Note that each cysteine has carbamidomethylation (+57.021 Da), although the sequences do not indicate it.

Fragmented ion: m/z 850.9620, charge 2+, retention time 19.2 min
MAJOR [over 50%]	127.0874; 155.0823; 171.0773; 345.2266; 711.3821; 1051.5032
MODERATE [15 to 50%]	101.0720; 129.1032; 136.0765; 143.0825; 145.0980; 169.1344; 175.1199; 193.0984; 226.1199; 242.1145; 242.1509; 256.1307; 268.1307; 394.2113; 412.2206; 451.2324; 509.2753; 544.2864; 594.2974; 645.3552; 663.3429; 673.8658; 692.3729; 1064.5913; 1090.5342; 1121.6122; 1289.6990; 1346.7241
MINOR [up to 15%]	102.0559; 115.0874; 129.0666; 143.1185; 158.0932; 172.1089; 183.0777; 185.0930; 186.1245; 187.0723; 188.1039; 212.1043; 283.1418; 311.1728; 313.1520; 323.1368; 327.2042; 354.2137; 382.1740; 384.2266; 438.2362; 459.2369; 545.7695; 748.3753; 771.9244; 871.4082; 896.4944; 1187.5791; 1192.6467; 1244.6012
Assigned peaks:
- 158.0932: y1-17
- 175.1199: y1
- 226.1199: int(GPA)
- 256.1307: b3
- 283.1418: int(GPAG)
- 311.1728: int(GPVG)
- 345.2266: y3
- 354.2137: int(PAGK)
- 384.2266: a5
- 394.2113: b5-18
- 412.2206: b5
- 451.2324: int(PAGPAG)
- 509.2753: b6
- 645.3552: y14^2
- 673.8658: y15^2
- 711.3821: y7
- 771.9244: y17^2
- 896.4944: y9
- 1064.5913: y11
- 1121.6122: y12
- 1192.6467: y13
- 1289.6990: y14
- 1346.7241: y15
Hits:
#1 TGPVGPAGPAGKPGPDGLR [99%]
PTMs: none | Monoisotopic mass: 1699.9006 Da | Matched intensity: 39% | Bonds covered: 11 of 18 | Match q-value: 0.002 | Source protein: Collagen alpha-2(XI) chain (COL11A2, P13942) | Location: 1350-1368 | Species: Homo sapiens | Measured neutral mass: 1699.909 Da | Stretches of unproven order: T1-G2, P9-A10, G11-K12, P13-D16, G17-L18

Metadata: Material from Homo sapiens was analysed. Conditions of this sample: material: articular cartilage; extract: deep zone. Digestion was done with trypsin. Run on Q Exactive.